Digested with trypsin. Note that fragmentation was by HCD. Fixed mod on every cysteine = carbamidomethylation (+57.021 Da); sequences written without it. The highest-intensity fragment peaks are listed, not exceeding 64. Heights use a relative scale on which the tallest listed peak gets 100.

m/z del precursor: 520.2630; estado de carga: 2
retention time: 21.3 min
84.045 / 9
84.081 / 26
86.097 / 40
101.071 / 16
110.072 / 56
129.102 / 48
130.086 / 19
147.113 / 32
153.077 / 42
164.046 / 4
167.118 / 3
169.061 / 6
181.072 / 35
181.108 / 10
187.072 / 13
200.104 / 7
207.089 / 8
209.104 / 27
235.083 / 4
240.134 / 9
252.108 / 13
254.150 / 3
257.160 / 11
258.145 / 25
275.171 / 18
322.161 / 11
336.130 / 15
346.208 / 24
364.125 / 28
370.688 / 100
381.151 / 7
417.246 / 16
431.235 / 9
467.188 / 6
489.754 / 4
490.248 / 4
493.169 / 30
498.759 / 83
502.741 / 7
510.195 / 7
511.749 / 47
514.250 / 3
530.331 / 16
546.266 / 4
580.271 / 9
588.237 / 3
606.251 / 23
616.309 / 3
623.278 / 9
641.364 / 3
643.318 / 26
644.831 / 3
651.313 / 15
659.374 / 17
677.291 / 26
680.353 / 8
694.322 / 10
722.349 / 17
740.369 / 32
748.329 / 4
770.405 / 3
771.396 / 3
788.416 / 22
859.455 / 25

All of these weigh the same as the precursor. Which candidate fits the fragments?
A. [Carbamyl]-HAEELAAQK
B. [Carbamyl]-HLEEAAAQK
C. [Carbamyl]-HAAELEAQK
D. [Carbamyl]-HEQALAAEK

Answer: A

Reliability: 99%
Interpreted peaks:
110.072	H immonium
129.102	y1-18
511.749	precursor-17^2
153.077	a1
86.097	L/I immonium
181.072	b1
147.113	y1
84.081	K-17 immonium
258.145	y2-17
859.455	y8
346.208	y3
788.416	y7
130.086	y1-17
275.171	y2
659.374	y6
101.071	Q immonium
417.246	y4
530.331	y5
252.108	b2
257.160	y2-18
694.322	b6
623.278	b5
84.045	E-18 immonium
381.151	b3
510.195	b4
200.104	internal-AQ
771.396	y7-17
641.364	y6-18
770.405	y7-18